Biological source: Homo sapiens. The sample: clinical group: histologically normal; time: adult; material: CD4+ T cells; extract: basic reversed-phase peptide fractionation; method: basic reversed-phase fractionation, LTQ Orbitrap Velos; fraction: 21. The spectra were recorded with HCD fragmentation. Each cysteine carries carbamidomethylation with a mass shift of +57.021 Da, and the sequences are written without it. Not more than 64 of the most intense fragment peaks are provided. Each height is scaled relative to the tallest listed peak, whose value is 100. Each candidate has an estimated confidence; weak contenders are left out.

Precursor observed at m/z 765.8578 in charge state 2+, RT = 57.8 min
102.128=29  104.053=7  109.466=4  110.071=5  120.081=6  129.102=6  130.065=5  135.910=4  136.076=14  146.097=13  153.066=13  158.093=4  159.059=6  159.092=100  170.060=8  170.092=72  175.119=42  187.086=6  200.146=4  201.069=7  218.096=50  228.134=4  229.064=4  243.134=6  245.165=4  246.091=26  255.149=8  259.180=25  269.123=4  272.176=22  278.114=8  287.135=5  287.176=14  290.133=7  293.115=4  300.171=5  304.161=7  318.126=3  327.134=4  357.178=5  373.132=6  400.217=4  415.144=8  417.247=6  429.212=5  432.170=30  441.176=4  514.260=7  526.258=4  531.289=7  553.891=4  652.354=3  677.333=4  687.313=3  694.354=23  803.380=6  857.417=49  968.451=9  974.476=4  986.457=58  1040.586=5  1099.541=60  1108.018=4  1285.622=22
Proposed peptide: NMWLEYYNLER 99%
PTMs: none
Calculated mass: 1529.6973 Da
Precursor mass error: +2.4 ppm
Cleavages seen: 9 of 10
From protein: Spliceosome associated factor 3, U4/U6 recycling protein (SART3, Q15020)
Protein positions: 509-519
Measured neutral mass: 1529.701 Da
Peak identities: 175.119 (y1 +R), 304.161 (y2 +E), 417.247 (y3 +L), 531.289 (y4 +N), 694.354 (y5 +Y), 857.417 (y6 +Y), 429.212 (y6++), 986.457 (y7 +E), 1099.541 (y8 +L), 1285.622 (y9 +W), 246.091 (b2 +NM), 432.170 (b3 +W), 158.093 (y1-NH3), 287.135 (y2-NH3), 400.217 (y3-NH3), 514.260 (y4-NH3), 968.451 (y7-H2O), 229.064 (b2-NH3), 415.144 (b3-NH3), 218.096 (a2), 228.134 (internal-NL), 243.134 (internal-LE), 272.176 (internal-WL-CO), 278.114 (internal-YN), 290.133 (internal-MW-CO), 293.115 (internal-EY), 300.171 (internal-WL), 318.126 (internal-MW), 327.134 (internal-YY), 357.178 (internal-NLE), 441.176 (internal-YYN), 104.053 (immonium M), 136.076 (immonium Y), 159.092 (immonium W)